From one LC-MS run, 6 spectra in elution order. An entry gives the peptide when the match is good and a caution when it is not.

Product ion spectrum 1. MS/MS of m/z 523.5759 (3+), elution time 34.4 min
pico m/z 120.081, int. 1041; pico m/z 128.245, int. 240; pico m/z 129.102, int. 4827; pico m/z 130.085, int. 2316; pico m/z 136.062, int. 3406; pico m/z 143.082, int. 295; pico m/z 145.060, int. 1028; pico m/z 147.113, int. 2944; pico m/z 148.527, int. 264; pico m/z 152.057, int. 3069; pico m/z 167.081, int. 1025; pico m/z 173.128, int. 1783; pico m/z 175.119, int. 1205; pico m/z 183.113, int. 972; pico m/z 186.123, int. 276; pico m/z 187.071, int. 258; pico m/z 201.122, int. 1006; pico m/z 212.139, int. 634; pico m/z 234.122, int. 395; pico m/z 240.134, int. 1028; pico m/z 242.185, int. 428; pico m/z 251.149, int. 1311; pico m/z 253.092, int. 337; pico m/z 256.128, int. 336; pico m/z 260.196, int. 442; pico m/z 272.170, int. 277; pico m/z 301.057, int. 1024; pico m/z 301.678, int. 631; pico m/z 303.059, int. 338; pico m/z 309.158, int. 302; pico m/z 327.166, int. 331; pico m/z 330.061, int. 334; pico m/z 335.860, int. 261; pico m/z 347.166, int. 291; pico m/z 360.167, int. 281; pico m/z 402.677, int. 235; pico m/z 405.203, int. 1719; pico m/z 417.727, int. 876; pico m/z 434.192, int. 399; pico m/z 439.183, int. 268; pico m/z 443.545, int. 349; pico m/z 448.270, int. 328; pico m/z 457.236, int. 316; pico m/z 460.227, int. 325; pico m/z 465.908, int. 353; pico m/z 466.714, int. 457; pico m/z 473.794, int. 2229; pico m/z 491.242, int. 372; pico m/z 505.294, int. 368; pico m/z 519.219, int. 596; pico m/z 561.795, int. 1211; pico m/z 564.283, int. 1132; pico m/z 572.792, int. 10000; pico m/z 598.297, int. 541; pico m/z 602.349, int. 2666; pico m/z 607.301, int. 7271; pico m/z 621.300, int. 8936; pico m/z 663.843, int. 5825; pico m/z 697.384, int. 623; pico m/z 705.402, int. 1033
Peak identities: y1+ +K = 147.113, y2+ +L = 260.196, y5+ +GTS = 505.294, y6+ +P = 602.349, y6++ = 301.678, y10++ = 572.792, b2+ +GS = 145.060, y1-H2O+ = 129.102, y1-NH3+ = 130.085, y2-H2O+ = 242.185, y10-NH3++ = 564.283, y11-H3PO4++ = 607.301, y12-H3PO4++ = 663.843, b3-H2O+ = 240.134, b4-H3PO4+ = 327.166, int(SL-CO) = 173.128, int(SL-H2O) = 183.113, int(SL) = 201.122, int(PGT) = 256.128
Ranked matches:
- GSLS[Phospho]PC[Carbamidomethyl]REPGTSLK, 0.99
Molecular formula: C61H106N19O25PS
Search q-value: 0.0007

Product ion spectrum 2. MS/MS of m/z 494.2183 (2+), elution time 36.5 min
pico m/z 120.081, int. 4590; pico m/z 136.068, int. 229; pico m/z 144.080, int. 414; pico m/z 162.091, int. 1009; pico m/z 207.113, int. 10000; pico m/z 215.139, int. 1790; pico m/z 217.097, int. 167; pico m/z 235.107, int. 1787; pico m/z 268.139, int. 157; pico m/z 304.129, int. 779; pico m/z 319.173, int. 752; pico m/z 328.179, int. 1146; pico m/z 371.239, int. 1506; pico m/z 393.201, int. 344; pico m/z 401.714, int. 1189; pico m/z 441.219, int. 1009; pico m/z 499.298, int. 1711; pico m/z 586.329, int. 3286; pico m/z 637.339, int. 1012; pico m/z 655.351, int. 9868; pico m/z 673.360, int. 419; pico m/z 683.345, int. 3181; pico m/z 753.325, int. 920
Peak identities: y4+ = 499.298, y5+ +S = 586.329, y6+ +S[Phospho] = 753.325, b2+ +FS = 235.107, y6-H3PO4+ = 655.351, y6-H3PO4++ = 328.179, b2-H2O+ = 217.097, b3-H3PO4+ = 304.129, a2+ = 207.113, Imm-F = 120.081
Ranked matches:
- FSS[Phospho]SVPQR, 0.85
Molecular formula: C39H63N12O16P
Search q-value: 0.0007

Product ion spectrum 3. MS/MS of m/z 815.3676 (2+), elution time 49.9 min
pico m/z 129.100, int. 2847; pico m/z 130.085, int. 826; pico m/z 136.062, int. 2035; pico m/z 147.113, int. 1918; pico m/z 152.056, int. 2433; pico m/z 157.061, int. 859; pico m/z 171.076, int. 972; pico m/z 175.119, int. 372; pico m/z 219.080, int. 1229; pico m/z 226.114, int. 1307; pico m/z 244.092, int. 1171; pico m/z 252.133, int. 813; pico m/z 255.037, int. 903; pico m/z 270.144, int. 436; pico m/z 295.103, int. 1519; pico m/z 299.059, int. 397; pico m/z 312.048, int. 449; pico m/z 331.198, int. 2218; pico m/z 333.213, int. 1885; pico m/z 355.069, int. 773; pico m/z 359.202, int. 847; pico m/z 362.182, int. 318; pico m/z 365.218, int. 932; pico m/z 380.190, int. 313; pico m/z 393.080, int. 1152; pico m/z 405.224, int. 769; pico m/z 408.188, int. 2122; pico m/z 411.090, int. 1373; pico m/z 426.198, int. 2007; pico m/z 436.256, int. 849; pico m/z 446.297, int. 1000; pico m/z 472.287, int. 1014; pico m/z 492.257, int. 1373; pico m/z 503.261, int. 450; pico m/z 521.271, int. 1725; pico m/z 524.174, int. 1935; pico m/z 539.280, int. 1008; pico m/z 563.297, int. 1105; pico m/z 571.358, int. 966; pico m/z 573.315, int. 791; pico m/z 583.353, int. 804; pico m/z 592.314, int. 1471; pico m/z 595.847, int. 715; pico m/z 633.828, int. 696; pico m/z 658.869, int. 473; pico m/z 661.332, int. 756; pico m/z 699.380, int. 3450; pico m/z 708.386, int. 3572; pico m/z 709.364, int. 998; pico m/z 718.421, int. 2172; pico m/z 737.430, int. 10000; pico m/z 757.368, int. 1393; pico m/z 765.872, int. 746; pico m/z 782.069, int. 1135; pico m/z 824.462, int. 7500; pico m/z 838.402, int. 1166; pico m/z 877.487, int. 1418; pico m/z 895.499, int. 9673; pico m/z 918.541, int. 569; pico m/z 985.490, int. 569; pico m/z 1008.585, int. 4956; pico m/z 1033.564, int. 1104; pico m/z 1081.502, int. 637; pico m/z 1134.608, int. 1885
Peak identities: y1+ +K = 147.113, y3+ +SV = 333.213, y4+ +I = 446.297, y5+ +H = 583.353, y7+ +PG = 737.430, y8+ +S = 824.462, y9+ +A = 895.499, y10+ +L = 1008.585, b2+ +SS[Phospho] = 255.037, y1-NH3+ = 130.085, y9-H2O+ = 877.487, y12-H3PO4++ = 595.847, b2-H3PO4+ = 157.061, b3-H3PO4+ = 244.092, b4-H3PO4+ = 411.090, b5-H3PO4+ = 524.174, int(PGHI) = 405.224, int(PGHIS) = 492.257
Ranked matches:
- SS[Phospho]SS[Phospho]LLASPGHISVK, 0.60
- S[Phospho]SSS[Phospho]LLASPGHISVK, 0.25
- SSS[Phospho]S[Phospho]LLASPGHISVK, 0.10

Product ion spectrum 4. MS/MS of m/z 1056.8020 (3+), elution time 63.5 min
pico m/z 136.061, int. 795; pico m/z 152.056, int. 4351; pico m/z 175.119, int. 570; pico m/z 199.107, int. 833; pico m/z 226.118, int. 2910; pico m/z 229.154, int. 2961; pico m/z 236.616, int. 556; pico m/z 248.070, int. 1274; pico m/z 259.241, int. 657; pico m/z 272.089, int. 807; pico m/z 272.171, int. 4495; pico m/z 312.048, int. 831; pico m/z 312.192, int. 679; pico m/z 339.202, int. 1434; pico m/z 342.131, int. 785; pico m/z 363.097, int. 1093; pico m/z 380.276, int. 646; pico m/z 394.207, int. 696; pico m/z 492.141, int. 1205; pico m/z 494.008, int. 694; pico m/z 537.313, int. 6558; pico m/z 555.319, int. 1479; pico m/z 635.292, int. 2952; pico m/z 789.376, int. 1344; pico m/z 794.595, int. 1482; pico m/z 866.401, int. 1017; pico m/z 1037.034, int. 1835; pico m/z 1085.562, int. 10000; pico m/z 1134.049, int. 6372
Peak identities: y1+ +R = 175.119, y2+ +P = 272.171, y5+ +PVS[Phospho] = 635.292, b2+ +SC[Carbamidomethyl] = 248.070, b3+ +D = 363.097, b4+ +E = 492.141, y5-H3PO4+ = 537.313, int(PLT) = 312.192, int(DEP) = 342.131
Ranked matches:
- SC[Carbamidomethyl]DEPLTPPPHS[Phospho]PTSMLQLIHDPVS[Phospho]PR, 0.30
- SC[Carbamidomethyl]DEPLT[Phospho]PPPHSPTSMLQLIHDPVS[Phospho]PR, 0.15
- SC[Carbamidomethyl]DEPLTPPPHSPTS[Phospho]MLQLIHDPVS[Phospho]PR, 0.05

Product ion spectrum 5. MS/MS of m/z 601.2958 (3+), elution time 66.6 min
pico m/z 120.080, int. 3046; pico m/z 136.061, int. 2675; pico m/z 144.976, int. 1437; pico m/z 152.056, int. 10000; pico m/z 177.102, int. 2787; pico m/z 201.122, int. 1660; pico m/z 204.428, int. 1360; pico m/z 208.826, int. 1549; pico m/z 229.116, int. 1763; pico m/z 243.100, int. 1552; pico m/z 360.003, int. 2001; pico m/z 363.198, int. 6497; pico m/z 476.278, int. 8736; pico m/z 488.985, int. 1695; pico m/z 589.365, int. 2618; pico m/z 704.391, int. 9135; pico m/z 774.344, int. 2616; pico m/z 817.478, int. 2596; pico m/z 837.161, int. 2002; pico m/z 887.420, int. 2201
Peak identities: y3+ +TSR = 363.198, y4+ +I = 476.278, y5+ +I = 589.365, y6+ +D = 704.391, y7+ +L = 817.478, b8-H3PO4+ = 774.344, b9-H3PO4+ = 887.420, a2+ = 177.102, int(LD-CO) = 201.122, int(LD) = 229.116, Imm-F = 120.080
Ranked matches:
- GFGS[Phospho]DKEAILDIITSR, 0.90
Molecular formula: C75H125N20O29P
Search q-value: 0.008

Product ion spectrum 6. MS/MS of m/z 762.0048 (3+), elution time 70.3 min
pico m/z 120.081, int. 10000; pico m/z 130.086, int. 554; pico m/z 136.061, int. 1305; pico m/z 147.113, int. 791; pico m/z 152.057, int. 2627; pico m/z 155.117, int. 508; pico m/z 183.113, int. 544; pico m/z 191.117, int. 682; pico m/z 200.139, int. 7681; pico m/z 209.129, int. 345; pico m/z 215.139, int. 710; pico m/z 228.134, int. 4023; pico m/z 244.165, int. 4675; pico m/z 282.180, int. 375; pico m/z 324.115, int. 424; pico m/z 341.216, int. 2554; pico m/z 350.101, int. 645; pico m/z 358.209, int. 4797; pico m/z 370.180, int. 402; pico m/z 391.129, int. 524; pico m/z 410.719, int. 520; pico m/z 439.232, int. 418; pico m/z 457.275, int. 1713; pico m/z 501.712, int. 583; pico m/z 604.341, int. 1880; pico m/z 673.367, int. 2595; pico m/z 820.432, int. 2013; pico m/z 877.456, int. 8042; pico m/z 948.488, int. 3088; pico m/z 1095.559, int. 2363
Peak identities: y1+ +K = 147.113, y2+ +P = 244.165, y3+ +N = 358.209, y4+ +V = 457.275, y5+ +F = 604.341, b2+ +NL = 228.134, b3+ +I = 341.216, y1-NH3+ = 130.086, y6-H3PO4+ = 673.367, y7-H3PO4+ = 820.432, y7-H3PO4++ = 410.719, y8-H3PO4+ = 877.456, y8-H3PO4++ = 439.232, y9-H3PO4+ = 948.488, y10-H3PO4+ = 1095.559, a2+ = 200.139, int(DSM[Oxidation]) = 350.101, int(M[Oxidation]DQ) = 391.129, Imm-F = 120.081
Ranked matches:
- NLIDSM[Oxidation]DQSAFAGFS[Phospho]FVNPK, 0.99
Molecular formula: C98H147N24O35PS

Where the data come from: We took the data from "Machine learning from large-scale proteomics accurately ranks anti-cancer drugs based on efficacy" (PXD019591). In terms of species, the sample is from Homo sapiens. Sample details: material: cancer cell line. Proteins were subjected to digestion with trypsin. Spectrometer: Q Exactive Plus.